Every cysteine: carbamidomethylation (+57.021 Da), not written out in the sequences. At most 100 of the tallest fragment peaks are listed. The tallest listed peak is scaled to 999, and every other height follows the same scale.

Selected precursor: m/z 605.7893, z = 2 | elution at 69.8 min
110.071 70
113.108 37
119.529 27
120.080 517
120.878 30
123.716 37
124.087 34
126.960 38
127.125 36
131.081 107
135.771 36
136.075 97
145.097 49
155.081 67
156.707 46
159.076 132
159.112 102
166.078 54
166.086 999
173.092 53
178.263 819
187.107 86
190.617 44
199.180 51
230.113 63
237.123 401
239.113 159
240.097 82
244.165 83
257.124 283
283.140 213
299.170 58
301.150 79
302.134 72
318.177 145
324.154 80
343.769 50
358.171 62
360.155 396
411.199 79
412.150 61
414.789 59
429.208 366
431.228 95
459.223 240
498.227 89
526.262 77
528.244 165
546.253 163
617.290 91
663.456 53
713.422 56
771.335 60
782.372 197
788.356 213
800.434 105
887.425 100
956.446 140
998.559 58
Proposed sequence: ATQQPFDVSAF - very strong, 99%
Elemental formula: C55H79N13O18 | Calculated monoisotopic mass: 1209.5666 Da | Explained intensity: 66% | Cleavages seen: 8 of 10 | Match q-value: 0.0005 | Specificity: one end was not made by the enzyme | Residues whose order the peaks leave open: A1-T2, F6-D7
Fragment assignments: F immonium at 120.080, internal SA-CO at 131.081, a2 at 145.097, b2-H2O at 155.081, internal SA at 159.076, internal VS-CO at 159.112, y1 at 166.086, b2 at 173.092, internal VS at 187.107, internal TQ at 230.113, y2 at 237.123, internal QQ at 257.124, b3-H2O at 283.140, b3 at 301.150, internal DVS at 302.134, y3 at 324.154, internal TQQ at 358.171, internal PFD at 360.155, b4-H2O at 411.199, b4 at 429.208, internal PFDV at 459.223, b5 at 526.262, internal PFDVS at 546.253, internal PFDVSA at 617.290, b7-NH3 at 771.335, y7 at 782.372, b7 at 788.356, b8 at 887.425, b9-H2O at 956.446

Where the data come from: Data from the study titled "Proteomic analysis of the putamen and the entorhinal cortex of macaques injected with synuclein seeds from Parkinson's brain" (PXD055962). Experimental condition: organism: Papio (baboon). Cleaved with trypsin. How were the spectra acquired? On Orbitrap Fusion Lumos, using HCD.